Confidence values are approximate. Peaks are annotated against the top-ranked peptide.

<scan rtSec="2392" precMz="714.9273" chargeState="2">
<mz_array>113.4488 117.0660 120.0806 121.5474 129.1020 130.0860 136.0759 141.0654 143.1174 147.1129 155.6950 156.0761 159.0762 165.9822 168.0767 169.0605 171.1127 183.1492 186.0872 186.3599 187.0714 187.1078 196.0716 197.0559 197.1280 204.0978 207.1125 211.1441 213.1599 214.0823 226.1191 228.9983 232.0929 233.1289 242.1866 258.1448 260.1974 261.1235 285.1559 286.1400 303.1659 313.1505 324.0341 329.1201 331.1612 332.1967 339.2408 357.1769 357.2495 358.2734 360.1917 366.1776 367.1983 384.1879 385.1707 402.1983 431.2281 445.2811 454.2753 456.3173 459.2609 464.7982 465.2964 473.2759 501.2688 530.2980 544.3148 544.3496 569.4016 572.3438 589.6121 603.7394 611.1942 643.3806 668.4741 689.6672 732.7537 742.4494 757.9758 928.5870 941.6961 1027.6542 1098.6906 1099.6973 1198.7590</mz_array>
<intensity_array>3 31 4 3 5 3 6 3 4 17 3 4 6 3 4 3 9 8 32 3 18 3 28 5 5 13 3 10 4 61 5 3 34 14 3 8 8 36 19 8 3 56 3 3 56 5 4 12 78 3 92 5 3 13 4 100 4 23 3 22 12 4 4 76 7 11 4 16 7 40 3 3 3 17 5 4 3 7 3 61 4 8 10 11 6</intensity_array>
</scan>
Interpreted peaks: y1 147.1129 | y2 260.1974 | y3 357.2495 | y4 456.3173 | y5 569.4016 | y6 668.4741 | y8 928.5870 | y8^2+ 464.7982 | y9 1027.6542 | y10 1098.6906 | b2 232.0929 | b3 331.1612 | b4 402.1983 | b5 501.2688 | y1-H2O 129.1020 | y1-NH3 130.0860 | y2-H2O 242.1866 | y3-H2O 339.2408 | b2-H2O 214.0823 | b3-H2O 313.1505 | b4-H2O 384.1879 | a1 117.0660 | a2 204.0978 | a3 303.1659 | int(VA-CO) 143.1174 | int(VA) 171.1127 | int(PL-CO) 183.1492 | int(SV) 187.1078 | int(VP) 197.1280 | int(PL) 211.1441 | int(VI) 213.1599 | int(PY-CO) 233.1289 | int(SVA) 258.1448 | int(PY) 261.1235 | int(VPY) 360.1917 | int(AVPY) 431.2281 | int(VPYV) 459.2609 | int(PYVI) 473.2759 | int(PYVIV) 572.3438 | imm(Y) 136.0759 | y8^2+ M+1 465.2964 | y10 M+1 1099.6973
Leading candidate: (+57.02)-SSVAVPYVIVPLK
ID confidence: favoured
Precursor neutral mass: 1427.840 Da

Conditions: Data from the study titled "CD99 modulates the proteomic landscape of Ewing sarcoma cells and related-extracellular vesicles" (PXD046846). Sample species: Homo sapiens. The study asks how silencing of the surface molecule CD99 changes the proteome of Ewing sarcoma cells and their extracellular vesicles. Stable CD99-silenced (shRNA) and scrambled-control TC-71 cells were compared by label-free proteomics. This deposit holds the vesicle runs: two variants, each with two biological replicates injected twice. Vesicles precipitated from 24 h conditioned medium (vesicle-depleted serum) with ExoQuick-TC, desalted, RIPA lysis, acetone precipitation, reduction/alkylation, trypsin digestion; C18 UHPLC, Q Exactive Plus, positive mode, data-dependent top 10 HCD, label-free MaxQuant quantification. Sample details: strain: TC-71; material: extracellular vesicles from cell culture medium; health: Ewing sarcoma; medium: IMDM with 10% vesicle-depleted fetal bovine serum; time: 24 h conditioning; extract: RIPA lysate, tryptic digest. Cleaved with trypsin.